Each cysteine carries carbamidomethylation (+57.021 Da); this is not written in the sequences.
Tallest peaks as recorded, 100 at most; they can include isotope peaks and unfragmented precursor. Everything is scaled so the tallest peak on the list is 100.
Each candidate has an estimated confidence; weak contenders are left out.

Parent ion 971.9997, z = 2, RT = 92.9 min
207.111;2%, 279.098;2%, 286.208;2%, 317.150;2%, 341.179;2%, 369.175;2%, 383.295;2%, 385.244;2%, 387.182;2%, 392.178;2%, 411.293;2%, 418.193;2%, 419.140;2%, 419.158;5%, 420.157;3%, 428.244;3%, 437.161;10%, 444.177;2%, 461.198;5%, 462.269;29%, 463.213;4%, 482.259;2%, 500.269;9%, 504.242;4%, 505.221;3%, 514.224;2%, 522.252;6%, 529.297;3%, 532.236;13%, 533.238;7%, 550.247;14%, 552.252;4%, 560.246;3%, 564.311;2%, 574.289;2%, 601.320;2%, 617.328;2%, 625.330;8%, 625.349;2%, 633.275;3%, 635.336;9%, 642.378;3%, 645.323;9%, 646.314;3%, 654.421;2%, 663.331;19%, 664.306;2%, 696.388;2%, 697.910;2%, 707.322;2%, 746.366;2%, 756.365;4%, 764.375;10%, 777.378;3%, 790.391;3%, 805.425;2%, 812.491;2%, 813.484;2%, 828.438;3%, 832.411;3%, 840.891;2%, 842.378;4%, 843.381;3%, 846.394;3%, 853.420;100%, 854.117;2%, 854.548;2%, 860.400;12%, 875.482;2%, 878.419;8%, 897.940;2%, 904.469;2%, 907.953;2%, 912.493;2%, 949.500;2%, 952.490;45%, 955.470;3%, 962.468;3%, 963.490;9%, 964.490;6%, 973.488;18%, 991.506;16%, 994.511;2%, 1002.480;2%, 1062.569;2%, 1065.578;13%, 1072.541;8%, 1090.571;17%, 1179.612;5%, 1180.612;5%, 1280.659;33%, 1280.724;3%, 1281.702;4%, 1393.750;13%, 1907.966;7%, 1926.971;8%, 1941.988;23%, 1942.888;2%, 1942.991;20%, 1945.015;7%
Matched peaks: y4 at 462.269; y5 at 625.330; y6 at 756.365; y7 at 853.420; y8 at 952.490; y9 at 1065.578; y10 at 1179.612; y11 at 1280.659; y12 at 1393.750; b2 at 279.098; b4 at 437.161; b5 at 550.247; b6 at 663.331; b7 at 764.375; b8 at 878.419; b9 at 991.506; b10 at 1090.571; b4-H2O at 419.158; b5-H2O at 532.236; b6-H2O at 645.323; b7-H2O at 746.366; b8-H2O at 860.400; a5 at 522.252; a6 at 635.336; a10 at 1062.569; prec-NH3(2+) at 963.490; prec at 1942.991; ASLI internal at 385.244; DASL internal at 387.182; TNIV internal at 428.244; PMYPA internal at 560.246; PMYPAF internal at 707.322; b5-H2O iso1 at 533.238; y10 iso1 at 1180.612
Interpretation: YDASLITNIVPMYPAFK (very high)
Modified residues: none
Formula: C92H139N19O25S
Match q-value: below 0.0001
Order not fixed by the main ion series: Y1-D2, A3-S4, P14-K17

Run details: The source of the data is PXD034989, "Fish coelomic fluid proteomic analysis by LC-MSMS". Proteins were digested with trypsin. The mass spectrometer was timsTOF Pro.